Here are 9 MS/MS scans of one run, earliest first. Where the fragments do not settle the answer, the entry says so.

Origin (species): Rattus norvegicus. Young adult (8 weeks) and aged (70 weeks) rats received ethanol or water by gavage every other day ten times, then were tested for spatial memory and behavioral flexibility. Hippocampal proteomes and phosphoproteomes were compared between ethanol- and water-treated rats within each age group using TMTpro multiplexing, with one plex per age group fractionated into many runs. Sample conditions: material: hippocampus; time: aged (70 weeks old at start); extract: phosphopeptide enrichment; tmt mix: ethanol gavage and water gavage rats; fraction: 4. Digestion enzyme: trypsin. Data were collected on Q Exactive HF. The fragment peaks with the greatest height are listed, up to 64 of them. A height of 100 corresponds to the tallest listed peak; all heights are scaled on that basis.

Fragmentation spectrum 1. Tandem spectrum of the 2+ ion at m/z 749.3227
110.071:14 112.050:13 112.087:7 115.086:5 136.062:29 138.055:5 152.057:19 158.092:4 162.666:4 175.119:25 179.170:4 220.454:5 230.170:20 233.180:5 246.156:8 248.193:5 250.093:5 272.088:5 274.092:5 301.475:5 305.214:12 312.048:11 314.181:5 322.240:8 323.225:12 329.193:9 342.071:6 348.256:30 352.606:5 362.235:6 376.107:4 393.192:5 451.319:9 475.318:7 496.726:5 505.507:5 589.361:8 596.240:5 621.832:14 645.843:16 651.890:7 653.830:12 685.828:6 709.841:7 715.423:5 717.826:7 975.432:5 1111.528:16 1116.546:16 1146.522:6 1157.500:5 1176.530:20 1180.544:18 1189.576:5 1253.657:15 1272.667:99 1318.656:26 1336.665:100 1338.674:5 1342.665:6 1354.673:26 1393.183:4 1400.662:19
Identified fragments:
y1+ +R: 175.119
y2+ +A: 246.156
y3+ +M(ox): 393.192
b1+ +(tmtpro)-G: 362.235
b2+ +L: 475.318
b3+ +N: 589.361
y1-NH3+: 158.092
y3-CH4SO+: 329.193
Imm-R-NH3: 112.087
cleaved tag: 305.214
Likeliest peptide: (tmtpro)-GLNS(ph)SM(ox)DM(ox)AR (tentative); else (tmtpro)-GLNSS(ph)M(ox)DM(ox)AR (tentative)
Too few site-determining ions to place the modification firmly.
Measured neutral mass: 1496.631 Da

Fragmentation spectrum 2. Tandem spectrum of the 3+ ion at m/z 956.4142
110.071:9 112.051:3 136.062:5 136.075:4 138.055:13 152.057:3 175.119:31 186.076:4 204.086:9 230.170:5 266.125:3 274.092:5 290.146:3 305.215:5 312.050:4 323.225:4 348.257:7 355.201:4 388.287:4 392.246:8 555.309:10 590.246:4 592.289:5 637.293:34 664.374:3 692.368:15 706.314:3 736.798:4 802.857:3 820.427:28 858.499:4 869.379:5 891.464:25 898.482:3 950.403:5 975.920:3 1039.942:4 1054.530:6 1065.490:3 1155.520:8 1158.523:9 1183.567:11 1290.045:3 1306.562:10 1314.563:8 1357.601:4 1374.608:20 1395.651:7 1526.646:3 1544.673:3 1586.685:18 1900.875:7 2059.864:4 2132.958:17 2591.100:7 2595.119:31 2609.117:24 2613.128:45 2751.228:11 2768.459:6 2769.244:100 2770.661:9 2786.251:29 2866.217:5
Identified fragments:
y1+ +R: 175.119
y2+ +D: 290.146
y5+ +PSY: 637.293
y11++: 736.798
b1+ +(tmtpro)-S: 392.246
b2+ +Y: 555.309
b3+ +H: 692.368
b4+ +Q: 820.427
b5+ +A: 891.464
b6+ +Y: 1054.530
b7+ +E: 1183.567
b7++: 592.289
b9+ +PD: 1395.651
b13+: 1900.875
y6-H3PO4+: 706.314
y7-H3PO4+: 869.379
y11-H3PO4+: 1374.608
y13-H3PO4+: 1586.685
b15-H3PO4+: 2132.958
b19-H3PO4+: 2595.119
a3+: 664.374
precursor-H2O+++: 950.403
int. HQ: 266.125
Imm-H: 110.071
Imm-Y: 136.075
cleaved tag: 305.215
Likeliest peptide: (tmtpro)-SYHQAYEPDYEGRYS(ph)PSYDR (confident)
Mods: a TMTpro tag on the N-terminus and phosphorylation on S15
Molecular formula: C118[13C]7H173N30[15N]2O44P
Share of listed intensity explained: 45%
Measured neutral mass: 2866.221 Da

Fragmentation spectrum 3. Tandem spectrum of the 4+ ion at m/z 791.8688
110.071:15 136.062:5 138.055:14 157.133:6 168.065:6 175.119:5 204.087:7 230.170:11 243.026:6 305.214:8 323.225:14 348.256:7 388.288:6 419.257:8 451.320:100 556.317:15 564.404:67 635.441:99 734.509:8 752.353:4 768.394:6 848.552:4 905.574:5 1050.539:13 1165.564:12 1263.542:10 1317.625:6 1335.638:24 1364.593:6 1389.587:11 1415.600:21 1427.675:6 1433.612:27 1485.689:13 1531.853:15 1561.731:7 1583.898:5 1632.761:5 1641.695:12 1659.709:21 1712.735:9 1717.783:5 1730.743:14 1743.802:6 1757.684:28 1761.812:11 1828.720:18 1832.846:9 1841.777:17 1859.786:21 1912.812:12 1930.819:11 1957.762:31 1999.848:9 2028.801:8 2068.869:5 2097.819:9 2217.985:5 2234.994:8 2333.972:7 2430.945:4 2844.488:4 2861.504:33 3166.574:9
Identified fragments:
y1+ +K(tmtpro): 451.320
y2+ +L: 564.404
y3+ +A: 635.441
y4+ +V: 734.509
y6+ +GG: 848.552
y7+ +G: 905.574
b1+ +(tmtpro)-N: 419.257
b2+ +H: 556.317
b4+ +PD: 768.394
b8+: 1263.542
b9+ +T: 1364.593
b12+ +S(ph)PE: 1757.684
b13+ +A: 1828.720
b14+ +E: 1957.762
b15+ +A: 2028.801
b21+: 2430.945
b7-H3PO4+: 1050.539
b8-H3PO4+: 1165.564
b10-H3PO4+: 1433.612
b12-H3PO4+: 1659.709
b13-H3PO4+: 1730.743
b14-H3PO4+: 1859.786
b15-H3PO4+: 1930.819
b16-H2O+: 2097.819
Imm-H: 110.071
cleaved tag: 305.214
Likeliest peptide: (tmtpro)-NHPDRGS(ph)DTS(ph)PEAEASSGGGGVALK(tmtpro) (fairly confident)
Mods: a TMTpro tag on the N-terminus, phosphorylation on S7, phosphorylation on S10 and a TMTpro tag on K25
Molecular formula: C112[13C]14H206N34[15N]4O52P2
Share of listed intensity explained: 61%
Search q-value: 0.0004
Measured neutral mass: 3163.446 Da

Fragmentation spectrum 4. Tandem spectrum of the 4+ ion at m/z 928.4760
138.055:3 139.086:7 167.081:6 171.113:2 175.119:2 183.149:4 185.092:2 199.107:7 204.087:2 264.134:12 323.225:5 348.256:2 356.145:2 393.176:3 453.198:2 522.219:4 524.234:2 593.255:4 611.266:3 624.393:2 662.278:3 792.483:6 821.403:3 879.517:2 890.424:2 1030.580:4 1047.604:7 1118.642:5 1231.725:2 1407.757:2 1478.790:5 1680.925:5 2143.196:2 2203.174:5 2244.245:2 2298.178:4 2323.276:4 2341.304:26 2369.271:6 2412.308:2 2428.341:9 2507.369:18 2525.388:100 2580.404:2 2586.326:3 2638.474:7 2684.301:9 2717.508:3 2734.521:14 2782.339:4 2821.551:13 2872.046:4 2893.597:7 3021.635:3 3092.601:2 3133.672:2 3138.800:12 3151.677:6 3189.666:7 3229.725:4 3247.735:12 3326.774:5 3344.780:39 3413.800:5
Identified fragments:
y1+ +R: 175.119
y5+: 624.393
y7+ +PA: 792.483
y8+ +S: 879.517
y10+ +PA: 1047.604
y11+ +A: 1118.642
y12+ +L: 1231.725
y16+: 1680.925
y10-NH3+: 1030.580
y22-H2O+: 2203.174
Likeliest peptide: (tmtpro)-TPS(ph)PPEEASPLPSPTASPNHTLAPASPAPVRPR (tentative); else (tmtpro)-TPSPPEEAS(ph)PLPSPTASPNHTLAPASPAPVRPR (doubtful); else (tmtpro)-TPSPPEEASPLPS(ph)PTASPNHTLAPASPAPVRPR (doubtful); else (tmtpro)-TPSPPEEASPLPSPTAS(ph)PNHTLAPASPAPVRPR (doubtful)
Too few site-determining ions to place the modification firmly.
Measured neutral mass: 3709.875 Da

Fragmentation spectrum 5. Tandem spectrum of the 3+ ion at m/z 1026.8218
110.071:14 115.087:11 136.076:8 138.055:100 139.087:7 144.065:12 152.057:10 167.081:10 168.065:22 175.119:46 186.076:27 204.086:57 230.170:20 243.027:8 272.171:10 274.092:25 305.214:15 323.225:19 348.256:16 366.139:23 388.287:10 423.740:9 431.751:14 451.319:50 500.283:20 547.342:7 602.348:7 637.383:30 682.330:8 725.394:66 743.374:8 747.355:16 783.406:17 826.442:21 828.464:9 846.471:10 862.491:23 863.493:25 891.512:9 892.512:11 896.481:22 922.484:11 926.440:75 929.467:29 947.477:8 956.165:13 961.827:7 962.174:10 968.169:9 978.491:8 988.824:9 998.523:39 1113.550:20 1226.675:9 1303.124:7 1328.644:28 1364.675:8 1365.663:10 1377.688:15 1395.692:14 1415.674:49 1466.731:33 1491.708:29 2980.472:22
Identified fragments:
y1+ +R: 175.119
y4+ +PLD: 500.283
y7+ +PGA: 725.394
y8+ +T: 826.442
y10+ +TA: 998.523
y11+ +D: 1113.550
y13+ +SQ: 1328.644
y14+ +S: 1415.674
b5-H3PO4+: 846.471
b5-H2O+: 926.440
b5-H3PO4++: 423.740
b10-H3PO4+: 1395.692
b11-H3PO4+: 1466.731
b12-H3PO4++: 783.406
cleaved tag: 305.214
Likeliest peptide: (tmtpro)-S(ph)RSQTPLS(ph)TAAVSSQDTATPGAPLDR (doubtful); else (tmtpro)-SRSQT(ph)PLS(ph)TAAVSSQDTATPGAPLDR (doubtful); else (tmtpro)-SRS(ph)QTPLS(ph)TAAVSSQDTATPGAPLDR (doubtful); else (tmtpro)-S(ph)RSQTPLST(ph)AAVSSQDTATPGAPLDR (doubtful)
Too few site-determining ions to place the modification firmly.
Measured neutral mass: 3077.444 Da

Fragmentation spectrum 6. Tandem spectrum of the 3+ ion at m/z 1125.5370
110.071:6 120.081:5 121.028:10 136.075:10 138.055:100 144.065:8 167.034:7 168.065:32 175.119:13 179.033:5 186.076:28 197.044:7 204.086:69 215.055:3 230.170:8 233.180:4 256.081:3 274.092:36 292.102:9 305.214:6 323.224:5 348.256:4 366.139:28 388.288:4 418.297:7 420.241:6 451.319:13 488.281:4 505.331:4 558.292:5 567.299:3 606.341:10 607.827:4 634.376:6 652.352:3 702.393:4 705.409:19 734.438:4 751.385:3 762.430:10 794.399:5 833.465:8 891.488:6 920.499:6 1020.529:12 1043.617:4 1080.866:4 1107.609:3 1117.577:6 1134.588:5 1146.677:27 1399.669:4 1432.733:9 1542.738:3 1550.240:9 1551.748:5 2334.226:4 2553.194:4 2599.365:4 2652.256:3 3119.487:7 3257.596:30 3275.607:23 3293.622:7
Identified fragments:
y1+ +R: 175.119
y4+ +EAL: 488.281
y7+ +PK(tmtpro)E: 1146.677
y10++ +TSS(ph): 751.385
b1+ +(tmtpro)-D: 420.241
b3+ +SV: 606.341
b4+ +V: 705.409
b5+ +W: 891.488
b6+ +E: 1020.529
b9+ +YTD: 1399.669
y10-H3PO4++: 702.393
b23-H3PO4++: 1551.748
Imm-Y: 136.075
cleaved tag: 305.214
Likeliest peptide: (tmtpro)-DSVVWEYTDNSTGDTSS(ph)PK(tmtpro)EEALR (leaning); else (tmtpro)-DSVVWEYTDNSTGDTS(ph)SPK(tmtpro)EEALR (doubtful); else (tmtpro)-DSVVWEYTDNSTGDT(ph)SSPK(tmtpro)EEALR (doubtful)
Too few site-determining ions to place the modification firmly.
Measured neutral mass: 3373.589 Da

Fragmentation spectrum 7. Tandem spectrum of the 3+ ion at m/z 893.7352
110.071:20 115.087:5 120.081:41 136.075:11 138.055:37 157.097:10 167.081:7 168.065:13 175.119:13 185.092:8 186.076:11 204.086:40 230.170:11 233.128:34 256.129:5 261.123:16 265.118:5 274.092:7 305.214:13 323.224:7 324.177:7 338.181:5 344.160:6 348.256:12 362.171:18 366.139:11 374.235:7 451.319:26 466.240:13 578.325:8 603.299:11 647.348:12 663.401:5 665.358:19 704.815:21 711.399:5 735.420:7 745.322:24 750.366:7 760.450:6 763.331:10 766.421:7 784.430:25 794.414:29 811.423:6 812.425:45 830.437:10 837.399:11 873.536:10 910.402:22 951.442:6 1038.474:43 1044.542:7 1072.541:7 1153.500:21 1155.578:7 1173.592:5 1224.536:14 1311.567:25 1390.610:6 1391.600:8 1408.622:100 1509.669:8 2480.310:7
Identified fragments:
y1+ +R: 175.119
y2+ +Y: 338.181
y3+ +Q: 466.240
y4+ +H: 603.299
y5+ +F: 750.366
y6+ +S: 837.399
y7+ +N: 951.442
y8+ +S: 1038.474
y9+ +D: 1153.500
y10+ +A: 1224.536
y11+ +S: 1311.567
y12+ +P: 1408.622
y12++: 704.815
y13+ +T: 1509.669
b4+: 763.331
b5+ +F: 910.402
y12-H2O+: 1390.610
y12-NH3+: 1391.600
b3-H3PO4+: 578.325
b4-H3PO4+: 665.358
b4-H2O+: 745.322
b5-H3PO4+: 812.425
b7-H3PO4+: 1072.541
b8-H3PO4+: 1173.592
int. PS-CO: 157.097
int. PS-H2O: 167.081
int. PS: 185.092
int. PY-CO: 233.128
int. PSA: 256.129
int. PY: 261.123
int. YT: 265.118
int. PYT-H2O: 344.160
int. PYT: 362.171
Imm-H: 110.071
Imm-F: 120.081
Imm-Y: 136.075
cleaved tag: 305.214
Likeliest peptide: (tmtpro)-S(ph)FGSFPYTPSADSNSFHQYR (confident)
Mods: a TMTpro tag on the N-terminus and phosphorylation on S1
Molecular formula: C112[13C]7H165N28[15N]2O39P
Share of listed intensity explained: 66%
Measured neutral mass: 2678.184 Da

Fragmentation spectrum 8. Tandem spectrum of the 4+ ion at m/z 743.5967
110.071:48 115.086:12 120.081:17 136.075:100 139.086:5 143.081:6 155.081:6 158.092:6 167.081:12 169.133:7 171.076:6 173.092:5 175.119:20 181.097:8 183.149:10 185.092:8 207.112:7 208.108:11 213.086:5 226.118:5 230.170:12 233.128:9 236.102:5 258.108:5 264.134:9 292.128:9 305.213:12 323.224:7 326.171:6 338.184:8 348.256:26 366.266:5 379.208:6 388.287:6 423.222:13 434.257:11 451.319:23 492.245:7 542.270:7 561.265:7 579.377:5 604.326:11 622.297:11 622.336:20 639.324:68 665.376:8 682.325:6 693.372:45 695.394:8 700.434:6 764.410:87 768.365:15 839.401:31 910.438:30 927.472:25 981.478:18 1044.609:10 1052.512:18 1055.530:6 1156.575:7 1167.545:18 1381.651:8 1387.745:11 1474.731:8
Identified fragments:
y1+ +R: 175.119
y3+ +GF: 379.208
y4+ +Y: 542.270
y5+ +P: 639.324
y6+ +E: 768.365
y7+ +A: 839.401
y8+ +A: 910.438
y9+ +A: 981.478
y10+ +A: 1052.512
y11+ +D: 1167.545
y14+ +PPI: 1474.731
b1+ +(tmtpro)-E: 434.257
b3+ +ST: 622.336
b4+ +A: 693.372
b5+ +A: 764.410
b6+ +Y: 927.472
b7+ +Q: 1055.530
b8+ +T: 1156.575
y1-NH3+: 158.092
y5-NH3+: 622.297
b3-H2O+: 604.326
a4+: 665.376
int. AA-CO: 115.086
int. AA: 143.081
int. TA-H2O: 155.081
int. TA: 173.092
int. DAA: 258.108
int. YQ-CO: 264.134
int. YQ: 292.128
int. PID: 326.171
int. PPID: 423.222
Imm-F: 120.081
Imm-Y: 136.075
cleaved tag: 305.213
Likeliest peptide: (tmtpro)-ESTAAYQTSSS(ph)PPIDAAAAEPYGFR (leaning); else (tmtpro)-ESTAAYQTS(ph)SSPPIDAAAAEPYGFR (doubtful); else (tmtpro)-ESTAAYQTSS(ph)SPPIDAAAAEPYGFR (doubtful)
Too few site-determining ions to place the modification firmly.
Measured neutral mass: 2970.358 Da

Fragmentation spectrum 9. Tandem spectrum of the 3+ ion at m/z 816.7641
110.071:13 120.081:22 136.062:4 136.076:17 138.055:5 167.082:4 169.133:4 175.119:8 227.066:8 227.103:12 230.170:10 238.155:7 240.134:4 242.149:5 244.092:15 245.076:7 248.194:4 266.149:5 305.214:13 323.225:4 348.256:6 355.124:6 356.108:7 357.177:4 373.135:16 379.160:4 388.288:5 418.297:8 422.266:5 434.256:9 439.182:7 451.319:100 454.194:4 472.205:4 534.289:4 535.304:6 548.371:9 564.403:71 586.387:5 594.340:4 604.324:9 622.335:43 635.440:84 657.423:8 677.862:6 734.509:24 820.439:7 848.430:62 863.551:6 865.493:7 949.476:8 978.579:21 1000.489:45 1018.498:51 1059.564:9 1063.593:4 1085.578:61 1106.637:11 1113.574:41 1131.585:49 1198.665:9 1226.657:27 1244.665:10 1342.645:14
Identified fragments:
y1+ +K(tmtpro): 451.319
y2+ +L: 564.403
y3+ +A: 635.440
y4+ +V: 734.509
y5+ +E: 863.551
y6+ +D: 978.579
y7+ +Q: 1106.637
b1+ +(tmtpro)-E: 434.256
b2+ +T: 535.304
b3+ +S: 622.335
b5+ +PE: 848.430
b6+ +T: 949.476
b9+ +S(ph)LI: 1342.645
b3-H2O+: 604.324
b7-H3PO4+: 1018.498
b8-H3PO4+: 1131.585
b9-H3PO4+: 1244.665
a3+: 594.340
a5+: 820.439
int. DE-H2O: 227.066
int. PE: 227.103
int. IQ: 242.149
int. QD: 244.092
int. DE: 245.076
int. QDE-H2O: 355.124
int. IQD: 357.177
int. QDE: 373.135
int. QDEV: 472.205
cleaved tag: 305.214
Likeliest peptide: (tmtpro)-ETSPETS(ph)LIQDEVALK(tmtpro) (fairly confident)
Mods: a TMTpro tag on the N-terminus, phosphorylation on S7 and a TMTpro tag on K16
Molecular formula: C91[13C]14H177N20[15N]4O39P
Share of listed intensity explained: 63%
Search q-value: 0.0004
Measured neutral mass: 2447.270 Da